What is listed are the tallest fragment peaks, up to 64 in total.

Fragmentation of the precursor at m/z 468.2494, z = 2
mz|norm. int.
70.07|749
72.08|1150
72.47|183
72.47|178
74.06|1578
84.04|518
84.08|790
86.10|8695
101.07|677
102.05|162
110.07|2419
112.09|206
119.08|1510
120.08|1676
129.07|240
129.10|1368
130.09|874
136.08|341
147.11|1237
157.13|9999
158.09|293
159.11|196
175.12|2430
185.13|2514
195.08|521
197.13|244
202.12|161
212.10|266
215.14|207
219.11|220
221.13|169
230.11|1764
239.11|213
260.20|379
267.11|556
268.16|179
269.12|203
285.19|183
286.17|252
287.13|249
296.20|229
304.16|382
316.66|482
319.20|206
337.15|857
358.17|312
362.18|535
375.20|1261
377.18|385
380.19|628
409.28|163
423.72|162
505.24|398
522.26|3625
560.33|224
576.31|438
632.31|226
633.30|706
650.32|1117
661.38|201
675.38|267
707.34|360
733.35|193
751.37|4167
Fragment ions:
74.06  imm T
84.04  imm E-18
86.10  imm L/I
101.07  imm Q
102.05  imm E
112.09  imm R-17
120.08  imm F
157.13  a2
158.09  y1-17
175.12  y1
185.13  b2
197.13  int(IT-18)
202.12  int(TQ-28)
212.10  int(TQ-18)
215.14  int(IT)
219.11  int(FA)
230.11  int(TQ)
268.16  b3-18
286.17  b3
287.13  y2-17
304.16  y2
316.66  y5-18^2
358.17  y3-17
375.20  y3
377.18  int(TQF)
423.72  y7-18^2
505.24  y4-17
522.26  y4
632.31  y5-18
633.30  y5-17
650.32  y5
733.35  y6-18
751.37  y6
Proposed sequence: AITQFAER
Confidence: 0.99
Alternatives: none found
Chemical formula: C41H66N12O13
Calculated mass: 934.4872 Da
Intensity explained: 72%
Cleavages seen: 6 of 7
Taxon: Nitrospira moscoviensis

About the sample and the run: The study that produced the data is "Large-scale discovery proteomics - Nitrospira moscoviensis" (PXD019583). In terms of species, the sample is from Nitrospira moscoviensis. Sample details: run type: fraction series; strain: M-1; genome: NZ_CP011801.1; material: cells; medium: NOB mineral salts medium with nitrite; setting: membrane bioreactor, steady state; extract: soluble protein fraction, high pH reversed-phase fractionated; fraction: high pH fraction 3. Protease for the digest: trypsin. Measurements were performed with Q Exactive as the instrument.